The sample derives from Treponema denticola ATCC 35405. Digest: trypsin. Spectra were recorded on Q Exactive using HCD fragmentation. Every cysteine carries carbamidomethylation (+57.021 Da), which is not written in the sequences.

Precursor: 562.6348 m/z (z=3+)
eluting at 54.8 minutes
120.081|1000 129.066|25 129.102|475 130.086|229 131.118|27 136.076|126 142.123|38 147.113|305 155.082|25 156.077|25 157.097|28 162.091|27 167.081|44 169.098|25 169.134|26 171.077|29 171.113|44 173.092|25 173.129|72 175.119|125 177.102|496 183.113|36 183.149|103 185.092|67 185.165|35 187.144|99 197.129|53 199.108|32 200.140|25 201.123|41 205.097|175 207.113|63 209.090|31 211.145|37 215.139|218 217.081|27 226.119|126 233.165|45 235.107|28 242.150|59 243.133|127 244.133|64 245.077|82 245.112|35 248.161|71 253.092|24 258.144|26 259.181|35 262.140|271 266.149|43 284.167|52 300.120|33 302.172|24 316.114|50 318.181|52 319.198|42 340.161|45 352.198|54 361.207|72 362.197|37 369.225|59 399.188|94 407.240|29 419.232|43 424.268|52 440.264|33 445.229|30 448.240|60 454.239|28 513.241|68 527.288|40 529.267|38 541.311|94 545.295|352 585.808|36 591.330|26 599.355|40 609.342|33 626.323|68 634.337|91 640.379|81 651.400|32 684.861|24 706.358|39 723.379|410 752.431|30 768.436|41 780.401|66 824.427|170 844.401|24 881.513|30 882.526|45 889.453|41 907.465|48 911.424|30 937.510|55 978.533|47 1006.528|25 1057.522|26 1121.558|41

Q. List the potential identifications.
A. GFITPIGRPSDPSVDK - 0.99

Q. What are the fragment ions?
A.
y1: 147.113
y2: 262.140
y3: 361.207
y4: 448.240
y5: 545.295
y8: 844.401
y10: 1057.522
y10(2+): 529.267
y11(2+): 585.808
y12(2+): 634.337
y13(2+): 684.861
b2: 205.097
b3: 318.181
b4: 419.232
y1-H2O: 129.102
y1-NH3: 130.086
y2-H2O: 244.133
y2-NH3: 245.112
y5-H2O: 527.288
a2: 177.102
PS-CO internal: 157.097
PS-H2O internal: 167.081
IG internal: 171.113
PI-CO internal: 183.149
PS internal: 185.092
IT-CO internal: 187.144
IT-H2O internal: 197.129
TP internal: 199.108
PI internal: 211.145
IT internal: 215.139
PSD internal: 300.120
DPSV internal: 399.188
PIGR internal: 424.268
imm. F: 120.081

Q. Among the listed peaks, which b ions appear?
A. b2, b3 and b4.

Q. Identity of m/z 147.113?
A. The ion observed at m/z 147.113 is y1. It represents the last residue (K), charge 1+.